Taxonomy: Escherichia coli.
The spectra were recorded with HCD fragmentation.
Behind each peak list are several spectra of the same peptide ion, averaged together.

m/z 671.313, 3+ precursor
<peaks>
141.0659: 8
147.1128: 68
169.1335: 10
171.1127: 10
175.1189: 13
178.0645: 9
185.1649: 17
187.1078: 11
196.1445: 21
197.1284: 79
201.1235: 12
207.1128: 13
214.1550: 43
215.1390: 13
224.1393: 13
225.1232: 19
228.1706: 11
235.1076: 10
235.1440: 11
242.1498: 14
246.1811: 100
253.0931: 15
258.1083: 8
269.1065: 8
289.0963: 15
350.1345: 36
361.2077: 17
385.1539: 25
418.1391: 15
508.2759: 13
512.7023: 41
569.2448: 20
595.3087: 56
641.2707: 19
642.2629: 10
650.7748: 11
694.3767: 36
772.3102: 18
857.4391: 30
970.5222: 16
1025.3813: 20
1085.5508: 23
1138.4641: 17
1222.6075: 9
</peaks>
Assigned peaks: 147.11 (y1) | 246.18 (y2) | 361.21 (y3) | 508.28 (y4) | 595.31 (y5) | 694.38 (y6) | 857.44 (y7) | 970.52 (y8) | 1085.55 (y9) | 1222.61 (y10) | 242.15 (b2) | 228.17 (y2-H2O) | 224.14 (b2-H2O) | 225.12 (b2-NH3) | 385.15 (b3-NH3) | 641.27 (b5-H2O) | 772.31 (b6-H2O) | 1025.38 (b8-NH3) | 512.70 (b8-H2O^2) | 1138.46 (b9-NH3) | 569.24 (b9-H2O^2) | 650.77 (b10-H2O^2) | 214.16 (a2) | 187.11 (int. VS) | 207.11 (int. SF-CO) | 235.11 (int. SF) | 253.09 (int. HD) | 258.11 (int. QE) | 269.11 (int. MH) | 289.10 (int. C[+57.0215]Q) | 350.13 (int. SFD) | 418.14 (int. C[+57.0215]QE) | 642.26 (b5-H2O iso1)
Peptide: QLC[+57.0215]QEMHDLYVSFDVK, high, 99%
Elemental formula: C88H134N22O28S2
Theoretical neutral mass: 2010.9179 Da
Matched intensity: 79%
Bond coverage: 11 of 15
Organism: Escherichia coli